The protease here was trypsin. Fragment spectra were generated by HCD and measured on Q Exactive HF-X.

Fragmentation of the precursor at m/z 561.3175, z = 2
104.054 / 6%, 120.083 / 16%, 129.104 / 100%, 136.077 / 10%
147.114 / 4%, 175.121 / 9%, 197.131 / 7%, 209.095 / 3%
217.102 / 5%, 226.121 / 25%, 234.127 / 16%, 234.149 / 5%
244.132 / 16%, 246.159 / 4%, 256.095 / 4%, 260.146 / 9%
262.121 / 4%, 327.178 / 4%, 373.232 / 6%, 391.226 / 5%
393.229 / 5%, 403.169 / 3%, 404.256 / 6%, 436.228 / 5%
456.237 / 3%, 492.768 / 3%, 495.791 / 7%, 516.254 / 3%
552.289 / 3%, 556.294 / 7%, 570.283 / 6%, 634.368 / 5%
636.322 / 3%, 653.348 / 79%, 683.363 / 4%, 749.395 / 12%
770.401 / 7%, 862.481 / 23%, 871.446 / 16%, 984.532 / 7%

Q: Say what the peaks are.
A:
147.114,y1 +K
234.149,y2 +S
404.256,y4 +GI
634.368,y6 +MV
749.395,y7 +D
862.481,y8 +I
495.791,y9 2+ +K
260.146,b2 +MK
373.232,b3 +I
129.104,y1-H2O
871.446,b8-NH3
436.228,b8-NH3 2+
403.169,internal DMVG
104.054,imm(M)

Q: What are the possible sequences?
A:
1. MKIDMVGISK (prob. 90%)

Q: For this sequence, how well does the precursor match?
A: Calc. m/z 561.3065, error +19.6 ppm.